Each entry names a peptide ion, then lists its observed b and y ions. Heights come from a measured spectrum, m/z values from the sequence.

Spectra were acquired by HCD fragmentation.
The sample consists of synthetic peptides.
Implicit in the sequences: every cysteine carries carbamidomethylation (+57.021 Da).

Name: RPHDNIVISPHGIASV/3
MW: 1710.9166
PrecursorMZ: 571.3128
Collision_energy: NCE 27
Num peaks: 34
118.09 17 y1
205.12 20 y2
253.63 4 b4++
254.16 12 b2
276.16 2 y3
310.65 55 b5++
367.19 100 b6++
384.21 1 y8++
391.22 2 b3
416.72 37 b7++
440.75 7 y9++
446.26 2 y5
473.27 6 b8++
490.28 3 y10++
506.25 7 b4
516.78 4 b9++
565.31 5 b10++
583.32 13 y6
620.29 29 b5
633.84 6 b11++
662.35 21 b12++
680.37 22 y7
718.89 16 b13++
729.89 2 y14++
733.37 52 b6
754.41 30 b14++
767.40 26 y8
797.93 18 b15++
832.44 22 b7
880.49 54 y9
945.53 4 b8
979.56 18 y10
1032.56 3 b9
1092.64 1 y11

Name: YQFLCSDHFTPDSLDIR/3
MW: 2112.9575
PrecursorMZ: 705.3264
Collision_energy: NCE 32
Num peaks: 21
175.12 10 y1
288.20 100 y2
292.13 60 b2
403.23 3 y3
408.22 4 y7++
439.20 9 b3
516.31 1 y4
600.80 6 y10++
603.35 17 y5
658.32 1 y11++
701.83 3 y12++
718.37 3 y6
781.85 14 y13++
815.43 31 y7
838.39 11 y14++
911.93 29 y15++
916.47 16 y8
975.95 2 y16++
1063.54 11 y9
1200.60 3 y10
1402.66 2 y12

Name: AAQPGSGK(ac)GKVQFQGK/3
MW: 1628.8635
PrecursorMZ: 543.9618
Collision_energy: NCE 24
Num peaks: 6
143.08 5 b2
271.14 7 b3
559.82 2 y10++
631.85 4 y12++
680.37 100 y13++
744.40 2 y14++